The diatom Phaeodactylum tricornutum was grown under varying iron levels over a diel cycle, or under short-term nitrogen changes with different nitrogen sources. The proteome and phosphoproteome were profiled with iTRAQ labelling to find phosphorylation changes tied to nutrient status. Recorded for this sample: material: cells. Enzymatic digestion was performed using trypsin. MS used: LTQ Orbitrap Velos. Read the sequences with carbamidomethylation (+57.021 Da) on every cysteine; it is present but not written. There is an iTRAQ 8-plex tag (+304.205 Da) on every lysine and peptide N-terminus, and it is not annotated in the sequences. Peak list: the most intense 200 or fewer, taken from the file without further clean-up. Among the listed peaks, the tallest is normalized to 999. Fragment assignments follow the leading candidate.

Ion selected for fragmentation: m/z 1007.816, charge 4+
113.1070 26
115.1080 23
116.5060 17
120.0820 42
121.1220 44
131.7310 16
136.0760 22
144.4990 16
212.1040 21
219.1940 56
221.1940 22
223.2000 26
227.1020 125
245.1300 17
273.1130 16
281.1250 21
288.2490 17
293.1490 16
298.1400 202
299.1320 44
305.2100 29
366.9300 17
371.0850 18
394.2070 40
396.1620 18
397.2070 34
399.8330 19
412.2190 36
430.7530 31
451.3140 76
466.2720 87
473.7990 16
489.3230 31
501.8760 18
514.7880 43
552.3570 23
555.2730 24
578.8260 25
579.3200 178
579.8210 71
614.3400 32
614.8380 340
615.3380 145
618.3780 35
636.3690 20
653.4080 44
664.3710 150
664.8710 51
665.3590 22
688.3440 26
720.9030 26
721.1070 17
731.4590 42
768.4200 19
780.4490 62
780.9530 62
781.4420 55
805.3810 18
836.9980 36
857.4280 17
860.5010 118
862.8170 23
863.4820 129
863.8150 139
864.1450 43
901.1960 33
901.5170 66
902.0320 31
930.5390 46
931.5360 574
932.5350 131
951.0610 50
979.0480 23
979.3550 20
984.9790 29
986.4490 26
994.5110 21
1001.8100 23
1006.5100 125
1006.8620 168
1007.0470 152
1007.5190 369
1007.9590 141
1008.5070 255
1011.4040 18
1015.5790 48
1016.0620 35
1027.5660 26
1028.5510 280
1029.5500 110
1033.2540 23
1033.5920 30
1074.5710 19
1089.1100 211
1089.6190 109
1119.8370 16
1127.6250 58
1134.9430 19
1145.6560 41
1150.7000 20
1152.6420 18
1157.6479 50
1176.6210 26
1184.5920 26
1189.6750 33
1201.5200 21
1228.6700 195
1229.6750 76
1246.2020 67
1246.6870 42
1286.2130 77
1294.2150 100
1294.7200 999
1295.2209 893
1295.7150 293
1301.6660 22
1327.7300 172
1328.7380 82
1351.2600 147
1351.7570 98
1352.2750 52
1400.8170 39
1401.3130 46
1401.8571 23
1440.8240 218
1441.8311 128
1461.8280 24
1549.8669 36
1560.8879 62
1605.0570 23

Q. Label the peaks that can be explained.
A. 451.31 is y1, 552.36 is y2, 653.41 is y3, 1028.55 is y6, 514.79 is y6++, 1127.63 is y7, 780.45 is y8++, 837.00 is y9++, 901.52 is y10++, 951.06 is y11++, 1015.58 is y12++, 1089.11 is y13++, 1145.66 is y14++, 1246.20 is y16++, 1294.72 is y17++, 863.48 is y17+++, 1351.26 is y18++, 901.20 is y18+++, 1400.82 is y19++, 1033.25 is y22+++, 489.32 is b2, 618.38 is b3, 731.46 is b4, 860.50 is b5, 931.54 is b6, 1157.65 is b8, 1228.67 is b9, 1327.73 is b10, 1440.82 is b11, 1286.21 is y17-NH3++, 212.10 is internal-PN, 227.10 is internal-PQ(deam), 281.13 is internal-PNS-H2O, 298.14 is internal-EAP, 299.13 is internal-PNS, 397.21 is internal-PQ(deam)AV, 412.22 is internal-LPNS, 136.08 is imm. Y, 305.21 is tag ion, 113.11 is reporter, 115.11 is reporter, 121.12 is reporter, 780.95 is y8++ isotope, 863.82 is y17+++ isotope, 864.15 is y17+++ 2nd isotope, 932.54 is b6 isotope, 1029.55 is y6 isotope, 1033.59 is y22+++ isotope, 1089.62 is y13++ isotope, 1229.68 is b9 isotope, 1295.22 is y17++ isotope, 1295.72 is y17++ 2nd isotope, 1328.74 is b10 isotope, 1351.76 is y18++ isotope, 1401.31 is y19++ isotope, 1441.83 is b11 isotope

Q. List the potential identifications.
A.
1. AIEIEAPQ(deam)AVLPNSIFEVEIKVPYDTTK, 95%

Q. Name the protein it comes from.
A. Cytochrome f (petA, A0T0C9), residues 60 to 87.

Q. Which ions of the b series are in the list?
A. b2, b3, b4, b5, b6, b8, b9, b10 and b11.

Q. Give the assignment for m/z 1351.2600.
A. mz=1351.2600; ion=y18++; description=the last 18 residues (LPNSIFEVEIKVPYDTTK), charge 2+